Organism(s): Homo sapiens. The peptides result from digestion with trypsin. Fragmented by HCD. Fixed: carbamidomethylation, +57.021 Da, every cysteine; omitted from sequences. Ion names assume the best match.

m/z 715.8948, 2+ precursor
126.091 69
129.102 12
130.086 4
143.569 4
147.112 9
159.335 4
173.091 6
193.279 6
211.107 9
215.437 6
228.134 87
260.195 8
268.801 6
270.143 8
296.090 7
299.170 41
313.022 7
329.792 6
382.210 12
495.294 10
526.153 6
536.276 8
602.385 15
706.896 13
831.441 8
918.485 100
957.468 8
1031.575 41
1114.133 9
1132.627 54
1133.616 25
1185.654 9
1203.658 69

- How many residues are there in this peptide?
  14 residues in total.

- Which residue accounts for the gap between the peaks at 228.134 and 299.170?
  The interval measures 71.036 and matches alanine (A), residue mass 71.037.

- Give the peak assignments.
  y9 918.485 | b2 228.134 | y12 1203.658 | y11 1132.627 | y10 1031.575 | b3 299.170 | y6 602.385 | parent-H2O++ 706.896 | b4-H2O 382.210 | y1-H2O 129.102 | b5-H2O 495.294 | y12-H2O 1185.654 | y1 147.112 | b2-NH3 211.107 | y2 260.195 | y8 831.441 | b10 957.468 | internal AT 173.091 | y1-NH3 130.086

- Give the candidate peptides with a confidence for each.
  [+42.0106]-GKATISNDGATILK - 99%